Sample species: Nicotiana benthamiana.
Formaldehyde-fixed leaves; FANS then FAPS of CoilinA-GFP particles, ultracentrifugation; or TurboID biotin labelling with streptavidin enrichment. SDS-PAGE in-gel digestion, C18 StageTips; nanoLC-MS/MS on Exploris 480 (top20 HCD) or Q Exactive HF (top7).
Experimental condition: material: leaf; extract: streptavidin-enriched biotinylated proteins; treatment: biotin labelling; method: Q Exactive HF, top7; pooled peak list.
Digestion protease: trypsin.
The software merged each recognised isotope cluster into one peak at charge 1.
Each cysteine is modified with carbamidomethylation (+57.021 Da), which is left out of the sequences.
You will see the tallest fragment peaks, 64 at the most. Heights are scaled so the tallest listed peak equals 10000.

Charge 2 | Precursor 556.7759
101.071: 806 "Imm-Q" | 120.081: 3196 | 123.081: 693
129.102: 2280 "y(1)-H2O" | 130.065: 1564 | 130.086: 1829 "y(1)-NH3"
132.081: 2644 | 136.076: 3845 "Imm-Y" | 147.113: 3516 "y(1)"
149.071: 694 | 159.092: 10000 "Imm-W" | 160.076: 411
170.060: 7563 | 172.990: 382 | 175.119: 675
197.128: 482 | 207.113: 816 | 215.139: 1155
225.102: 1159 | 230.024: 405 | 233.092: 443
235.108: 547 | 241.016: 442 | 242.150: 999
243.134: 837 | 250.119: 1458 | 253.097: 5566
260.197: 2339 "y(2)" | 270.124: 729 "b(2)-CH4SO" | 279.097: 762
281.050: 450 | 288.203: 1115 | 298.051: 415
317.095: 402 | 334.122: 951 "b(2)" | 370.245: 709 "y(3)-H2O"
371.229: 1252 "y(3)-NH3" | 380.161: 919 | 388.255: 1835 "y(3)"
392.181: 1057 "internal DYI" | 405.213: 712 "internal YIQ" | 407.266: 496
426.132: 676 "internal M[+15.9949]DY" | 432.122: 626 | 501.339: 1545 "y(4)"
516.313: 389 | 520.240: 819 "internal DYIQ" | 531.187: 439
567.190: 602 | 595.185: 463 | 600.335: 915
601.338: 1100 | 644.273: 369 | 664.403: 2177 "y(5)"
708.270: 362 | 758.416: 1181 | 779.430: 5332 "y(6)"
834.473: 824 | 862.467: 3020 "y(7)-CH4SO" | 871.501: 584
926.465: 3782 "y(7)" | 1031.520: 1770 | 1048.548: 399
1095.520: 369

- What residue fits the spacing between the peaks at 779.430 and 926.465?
  The match is methionine (M) with oxidation: gap 147.035, residue mass 147.035.

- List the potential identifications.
    WM[+15.9949]DYIQIK, probability 99%

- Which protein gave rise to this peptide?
  Probable methionine--tRNA ligase (LOC104228063, A0A1U7WWZ6, Nicotiana sylvestris), residues 121 to 128; the same sequence is also encoded elsewhere (other genes: 1).